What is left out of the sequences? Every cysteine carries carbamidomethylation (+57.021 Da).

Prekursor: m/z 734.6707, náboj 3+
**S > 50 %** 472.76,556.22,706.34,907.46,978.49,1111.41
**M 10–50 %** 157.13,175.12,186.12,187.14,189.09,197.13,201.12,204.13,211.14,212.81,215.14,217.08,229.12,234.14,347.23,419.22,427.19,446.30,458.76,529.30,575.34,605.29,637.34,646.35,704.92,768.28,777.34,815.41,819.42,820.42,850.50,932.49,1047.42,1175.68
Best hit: SEM[Oxidation]KM[Oxidation]EIDDLASNMEVISK
Certainty: 99%
Competing matches: nothing close
Precursor mass error: +0.0 ppm | Explained intensity: 49% | Bond coverage: 10 of 18 | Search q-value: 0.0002
Peaks accounted for: a2 at 189.09 | internal IS at 201.12 | y4-NH3^2 at 215.14 | b2 at 217.08 | internal ID at 229.12 | y2 at 234.14 | y3 at 347.23 | y4 at 446.30 | b9^2 at 556.22 | y5 at 575.34 | b6 at 768.28 | y7 at 820.42 | y8 at 907.46 | y9 at 978.49 | b9-CH4SO at 1047.42 | b9 at 1111.41

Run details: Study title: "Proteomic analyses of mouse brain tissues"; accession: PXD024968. The sample was obtained from Mus musculus. The proteins underwent trypsin digestion. Acquisition details: instrument Q Exactive HF, fragmentation HCD.